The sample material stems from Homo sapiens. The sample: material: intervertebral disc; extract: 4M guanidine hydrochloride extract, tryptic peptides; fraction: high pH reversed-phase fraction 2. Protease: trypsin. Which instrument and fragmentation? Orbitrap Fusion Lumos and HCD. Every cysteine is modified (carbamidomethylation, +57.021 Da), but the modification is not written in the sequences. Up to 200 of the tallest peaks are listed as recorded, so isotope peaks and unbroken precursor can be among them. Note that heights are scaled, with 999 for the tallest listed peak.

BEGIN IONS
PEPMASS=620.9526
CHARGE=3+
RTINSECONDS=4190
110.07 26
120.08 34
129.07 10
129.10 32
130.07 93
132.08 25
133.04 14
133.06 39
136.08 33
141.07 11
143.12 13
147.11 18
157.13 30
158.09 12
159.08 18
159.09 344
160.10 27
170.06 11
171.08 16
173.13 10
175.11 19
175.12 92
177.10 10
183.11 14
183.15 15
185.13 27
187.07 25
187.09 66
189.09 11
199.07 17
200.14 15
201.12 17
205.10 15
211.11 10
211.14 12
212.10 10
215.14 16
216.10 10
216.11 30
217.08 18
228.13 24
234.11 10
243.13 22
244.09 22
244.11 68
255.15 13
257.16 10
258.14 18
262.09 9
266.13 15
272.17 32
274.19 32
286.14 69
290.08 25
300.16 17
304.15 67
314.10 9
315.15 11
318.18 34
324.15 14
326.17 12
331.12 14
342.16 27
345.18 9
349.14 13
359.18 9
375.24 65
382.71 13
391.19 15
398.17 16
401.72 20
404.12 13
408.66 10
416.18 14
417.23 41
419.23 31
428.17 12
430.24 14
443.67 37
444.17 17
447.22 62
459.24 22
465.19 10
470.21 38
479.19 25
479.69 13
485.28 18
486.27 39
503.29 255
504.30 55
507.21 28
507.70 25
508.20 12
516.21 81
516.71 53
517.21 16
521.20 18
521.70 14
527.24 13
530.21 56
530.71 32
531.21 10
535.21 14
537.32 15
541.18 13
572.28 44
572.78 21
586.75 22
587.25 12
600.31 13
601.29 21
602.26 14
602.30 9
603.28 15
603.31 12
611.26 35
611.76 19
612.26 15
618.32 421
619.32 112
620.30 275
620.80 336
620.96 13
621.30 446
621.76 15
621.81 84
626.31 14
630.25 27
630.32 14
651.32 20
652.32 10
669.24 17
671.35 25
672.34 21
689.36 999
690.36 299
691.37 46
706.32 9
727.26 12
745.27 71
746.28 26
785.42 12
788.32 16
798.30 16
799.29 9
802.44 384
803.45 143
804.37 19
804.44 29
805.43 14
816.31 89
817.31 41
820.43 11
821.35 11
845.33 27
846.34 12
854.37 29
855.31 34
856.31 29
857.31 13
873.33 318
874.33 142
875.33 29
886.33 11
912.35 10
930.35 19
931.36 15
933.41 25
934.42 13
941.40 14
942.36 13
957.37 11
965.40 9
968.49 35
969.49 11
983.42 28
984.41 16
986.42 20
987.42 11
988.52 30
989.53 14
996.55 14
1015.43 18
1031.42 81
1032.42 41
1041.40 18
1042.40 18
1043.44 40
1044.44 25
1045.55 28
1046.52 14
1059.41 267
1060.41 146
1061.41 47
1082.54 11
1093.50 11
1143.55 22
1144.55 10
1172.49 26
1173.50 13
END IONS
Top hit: GFHQCDAGWLADQTVR
Probability correct: 99%
PTMs: only the fixed ones | Elemental formula: C80H117N25O25S | Calculated monoisotopic mass: 1859.8373 Da | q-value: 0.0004 | Taxon: Homo sapiens | Termini: one end was not made by the enzyme | Order not shown by the fragments: G1-F2
Marked peaks: 175.12 is y_1+; 274.19 is y_2+; 375.24 is y_3+; 503.29 is y_4+; 618.32 is y_5+; 689.36 is y_6+; 345.18 is y_6++; 802.44 is y_7+; 401.72 is y_7++; 988.52 is y_8+; 1045.55 is y_9+; 205.10 is b_2+; 342.16 is b_3+; 470.21 is b_4+; 630.25 is b_5+; 745.27 is b_6+; 816.31 is b_7+; 408.66 is b_7++; 873.33 is b_8+; 1059.41 is b_9+; 530.21 is b_9++; 1172.49 is b_10+; 586.75 is b_10++; 158.09 is y_1-NH3+; 257.16 is y_2-NH3+; 485.28 is y_4-H2O+; 486.27 is y_4-NH3+; 600.31 is y_5-H2O+; 601.29 is y_5-NH3+; 671.35 is y_6-H2O+; 785.42 is y_7-NH3+; 187.09 is b_2-H2O+; 324.15 is b_3-H2O+; 727.26 is b_6-H2O+; 798.30 is b_7-H2O+; 428.17 is b_8-H2O++; 1041.40 is b_9-H2O+; 521.20 is b_9-H2O++; 177.10 is a_2+; 788.32 is a_7+; 845.33 is a_8+; 1031.42 is a_9+; 129.07 is int(AG); 157.13 is int(LA-CO); 159.08 is int(DA-CO); 173.13 is int(TV-CO); 183.11 is int(TV-H2O); 185.13 is int(LA); 187.07 is int(DA); 201.12 is int(TV); 216.10 is int(DQ-CO); 216.11 is int(GW-CO); 244.09 is int(DQ); 244.11 is int(GW); 266.13 is int(HQ); 300.16 is int(LAD); 315.15 is int(AGW); 404.12 is int(QCD); 416.18 is int(ADQT); 541.18 is int(HQCD); 110.07 is imm. H; 120.08 is imm. F; 133.04 is imm. C(cam); 159.09 is imm. W; 160.10 is imm. W 13C; 504.30 is y_4+ 13C; 521.70 is b_9-H2O++ 13C; 530.71 is b_9++ 13C; 531.21 is b_9++ 13C2; 587.25 is b_10++ 13C; 619.32 is y_5+ 13C; 690.36 is y_6+ 13C; 691.37 is y_6+ 13C2; 746.28 is b_6+ 13C; 803.45 is y_7+ 13C; 804.44 is y_7+ 13C2; 817.31 is b_7+ 13C; 846.34 is a_8+ 13C; 874.33 is b_8+ 13C; 875.33 is b_8+ 13C2; 989.53 is y_8+ 13C; 1032.42 is a_9+ 13C; 1042.40 is b_9-H2O+ 13C; 1060.41 is b_9+ 13C; 1061.41 is b_9+ 13C2; 1173.50 is b_10+ 13C